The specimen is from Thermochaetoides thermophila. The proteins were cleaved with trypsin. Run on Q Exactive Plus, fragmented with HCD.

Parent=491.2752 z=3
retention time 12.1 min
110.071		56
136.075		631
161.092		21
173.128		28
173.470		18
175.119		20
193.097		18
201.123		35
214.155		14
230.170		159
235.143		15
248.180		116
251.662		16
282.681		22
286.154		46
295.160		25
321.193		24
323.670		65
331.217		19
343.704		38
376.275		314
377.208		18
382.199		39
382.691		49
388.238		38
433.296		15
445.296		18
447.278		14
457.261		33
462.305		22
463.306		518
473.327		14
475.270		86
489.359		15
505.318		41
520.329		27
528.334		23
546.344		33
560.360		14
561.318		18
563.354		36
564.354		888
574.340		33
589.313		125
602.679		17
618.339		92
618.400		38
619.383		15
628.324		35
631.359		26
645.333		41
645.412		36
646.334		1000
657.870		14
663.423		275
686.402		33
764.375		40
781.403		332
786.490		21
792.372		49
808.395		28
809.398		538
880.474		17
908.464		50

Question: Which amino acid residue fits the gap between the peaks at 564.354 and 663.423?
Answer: The interval measures 99.069 and matches valine (V), residue mass 99.068.

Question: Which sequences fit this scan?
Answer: {"(+229.16)-TGSNGYVTSK(+229.16)": "secure, 99%"}

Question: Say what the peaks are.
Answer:
376.275  y1 +K(+229.16)
463.306  y2 +S
564.354  y3 +T
282.681  y3(2+)
663.423  y4 +V
331.217  b1 +(+229.16)-T
388.238  b2 +G
475.270  b3 +S
589.313  b4 +N
646.334  b5 +G
809.398  b6 +Y
908.464  b7 +V
445.296  y2-H2O
546.344  y3-H2O
645.412  y4-H2O
457.261  b3-H2O
628.324  b5-H2O
792.372  b6-NH3
447.278  a3
561.318  a4
618.339  a5
781.403  a6
880.474  a7
173.128  int. VT-CO
201.123  int. VT
136.075  Y immonium
230.170  intact tag

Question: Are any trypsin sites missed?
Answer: Missed cleavages: none.